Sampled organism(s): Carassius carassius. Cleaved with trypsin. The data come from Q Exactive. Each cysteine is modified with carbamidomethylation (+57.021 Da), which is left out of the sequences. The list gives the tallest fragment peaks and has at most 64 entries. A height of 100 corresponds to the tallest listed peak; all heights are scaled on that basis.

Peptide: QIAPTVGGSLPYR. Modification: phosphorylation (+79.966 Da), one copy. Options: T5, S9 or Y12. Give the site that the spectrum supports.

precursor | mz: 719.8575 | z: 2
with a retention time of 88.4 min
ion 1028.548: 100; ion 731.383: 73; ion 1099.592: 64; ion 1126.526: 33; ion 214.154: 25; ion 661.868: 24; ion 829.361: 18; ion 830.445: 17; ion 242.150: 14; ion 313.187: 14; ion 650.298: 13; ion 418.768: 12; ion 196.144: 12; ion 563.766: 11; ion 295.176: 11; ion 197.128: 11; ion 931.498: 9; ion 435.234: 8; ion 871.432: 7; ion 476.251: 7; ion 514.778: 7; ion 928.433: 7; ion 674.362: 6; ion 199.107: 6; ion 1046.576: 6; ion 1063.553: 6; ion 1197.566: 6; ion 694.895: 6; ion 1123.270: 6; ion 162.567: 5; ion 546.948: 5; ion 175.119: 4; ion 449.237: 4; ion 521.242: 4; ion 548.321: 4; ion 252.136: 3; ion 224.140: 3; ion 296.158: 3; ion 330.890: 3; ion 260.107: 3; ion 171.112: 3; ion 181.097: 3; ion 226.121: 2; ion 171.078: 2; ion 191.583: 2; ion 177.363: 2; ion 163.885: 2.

Judged by y3 at 435.234 and y4 at 548.321, the fit is to S9 and not to Y12. Checked against y7 at 829.361 and y8 at 928.433: S9 fits, no fit for T5. The location is S9: QIAPTVGGS[+79.9663]LPYR.

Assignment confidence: 0.99
Ions assigned:
171.112 → int. PT-CO
175.119 → y1
181.097 → int. PT-H2O
199.107 → int. PT
214.154 → a2
224.140 → b2-H2O
242.150 → b2
295.176 → b3-H2O
296.158 → b3-NH3
313.187 → b3
435.234 → y3
514.778 → y10-H3PO4++
548.321 → y4
563.766 → y10++
674.362 → y6-H3PO4
731.383 → y7-H3PO4
829.361 → y7
830.445 → y8-H3PO4
928.433 → y8
931.498 → y9-H3PO4
1028.548 → y10-H3PO4
1099.592 → y11-H3PO4
1126.526 → y10
1197.566 → y11